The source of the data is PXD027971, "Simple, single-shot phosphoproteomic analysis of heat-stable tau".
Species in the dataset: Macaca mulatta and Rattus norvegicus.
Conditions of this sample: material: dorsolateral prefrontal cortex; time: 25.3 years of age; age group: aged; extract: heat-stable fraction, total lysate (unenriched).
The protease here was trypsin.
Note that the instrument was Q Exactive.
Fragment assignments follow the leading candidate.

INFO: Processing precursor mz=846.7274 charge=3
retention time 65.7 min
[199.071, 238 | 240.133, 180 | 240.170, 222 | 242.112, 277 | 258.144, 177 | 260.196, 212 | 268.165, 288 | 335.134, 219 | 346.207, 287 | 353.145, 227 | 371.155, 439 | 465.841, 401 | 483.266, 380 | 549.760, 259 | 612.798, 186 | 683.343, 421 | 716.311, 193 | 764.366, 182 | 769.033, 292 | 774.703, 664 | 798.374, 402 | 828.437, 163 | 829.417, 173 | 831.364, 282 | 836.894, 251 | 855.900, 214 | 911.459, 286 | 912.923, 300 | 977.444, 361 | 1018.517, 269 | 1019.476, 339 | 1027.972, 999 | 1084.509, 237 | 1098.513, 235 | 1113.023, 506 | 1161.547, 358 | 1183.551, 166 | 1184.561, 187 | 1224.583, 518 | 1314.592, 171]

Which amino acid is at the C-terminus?
Residue: lysine (K).

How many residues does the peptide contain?
23 amino acid residues.

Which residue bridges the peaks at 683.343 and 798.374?
Subtraction gives 115.031, which matches the residue mass of aspartate (D) (115.027).

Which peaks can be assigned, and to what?
346.207,y(3)+
483.266,y(4)+
683.343,y(6)+
798.374,y(7)+
911.459,y(8)+
1224.583,y(11)+
612.798,y(11)++
855.900,y(15)++
912.923,y(16)++
977.444,y(17)++
1027.972,y(18)++
1084.509,y(19)++
1113.023,y(20)++
1161.547,y(21)++
774.703,y(21)+++
371.155,b(4)+
1314.592,b(12)+
258.144,y(2)-NH3+
199.071,b(2)-H2O+
353.145,b(4)-H2O+
242.112,int SPG
268.165,int PGL

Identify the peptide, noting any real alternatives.
[+42.0106]-SSPGLTENSQRDPSELDAEHAQK, very high